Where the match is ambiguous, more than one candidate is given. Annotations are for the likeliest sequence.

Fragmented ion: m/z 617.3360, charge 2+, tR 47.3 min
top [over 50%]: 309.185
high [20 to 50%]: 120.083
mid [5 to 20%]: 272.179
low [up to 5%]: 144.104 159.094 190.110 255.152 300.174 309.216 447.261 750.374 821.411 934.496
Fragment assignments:
447.261	y4
750.374	y7
821.411	y8
934.496	y9
300.174	b2
272.179	a2
159.094	immonium W
Suggested sequence: WLLASTN[+0.9840]SNVK (0.85)
Precursor error: +14.0 ppm
Bonds covered: 4 of 10
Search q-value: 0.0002
Protein: MFS transporter (KIJ07_04690, A0ABS7V2V4)
Location: 4-14
Organism: Leuconostoc gelidum

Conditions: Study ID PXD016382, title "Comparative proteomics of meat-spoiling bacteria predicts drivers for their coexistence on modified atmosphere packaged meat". Sample details: material: bacterial cells; medium: meat simulation medium; time: exponential growth phase. Peptides were produced with trypsin as the protease. These are HCD spectra acquired on Q Exactive HF-X.